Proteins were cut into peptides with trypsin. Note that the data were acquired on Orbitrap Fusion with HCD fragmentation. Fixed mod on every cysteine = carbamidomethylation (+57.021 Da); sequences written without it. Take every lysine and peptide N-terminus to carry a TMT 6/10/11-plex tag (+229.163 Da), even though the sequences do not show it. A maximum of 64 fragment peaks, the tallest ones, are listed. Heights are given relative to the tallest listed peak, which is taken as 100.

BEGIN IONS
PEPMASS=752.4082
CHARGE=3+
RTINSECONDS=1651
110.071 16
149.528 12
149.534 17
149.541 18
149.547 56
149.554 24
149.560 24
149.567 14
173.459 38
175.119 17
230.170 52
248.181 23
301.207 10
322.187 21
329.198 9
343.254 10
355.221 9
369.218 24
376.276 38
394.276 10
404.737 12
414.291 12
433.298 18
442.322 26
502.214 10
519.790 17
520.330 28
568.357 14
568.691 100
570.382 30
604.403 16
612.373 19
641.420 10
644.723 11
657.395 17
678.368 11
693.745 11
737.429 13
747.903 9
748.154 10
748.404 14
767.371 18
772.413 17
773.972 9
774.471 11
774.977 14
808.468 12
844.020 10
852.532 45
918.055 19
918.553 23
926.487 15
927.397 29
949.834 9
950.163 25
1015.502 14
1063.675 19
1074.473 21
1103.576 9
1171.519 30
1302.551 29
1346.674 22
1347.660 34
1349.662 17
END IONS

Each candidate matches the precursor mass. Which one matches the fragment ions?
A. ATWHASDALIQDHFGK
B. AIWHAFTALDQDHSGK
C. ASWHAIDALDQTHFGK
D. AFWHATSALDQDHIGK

B = AIWHAFTALDQDHSGK. The b and y ion matches total 3 for A, 14 for B, 3 for C and 3 for D.

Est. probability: 0.99
Ions assigned:
H immonium: 110.07
tag ion: 230.17
b1: 301.21
y4^2+: 329.20
b4^2+: 369.22
y1: 376.28
b5^2+: 404.74
b2: 414.29
y2: 433.30
b7-18^2+: 519.79
y3: 520.33
y4: 657.40
b10^2+: 678.37
b4: 737.43
y5: 772.41
b5: 808.47
y7: 1015.50
Likely interfering peptide: SLKPLARPPGLDMPFCNTTEFR/4 at m/z 752.16, with y1 175.12, y2 322.19, y6 767.37, y7 927.40, y8 1074.47, y9 1171.52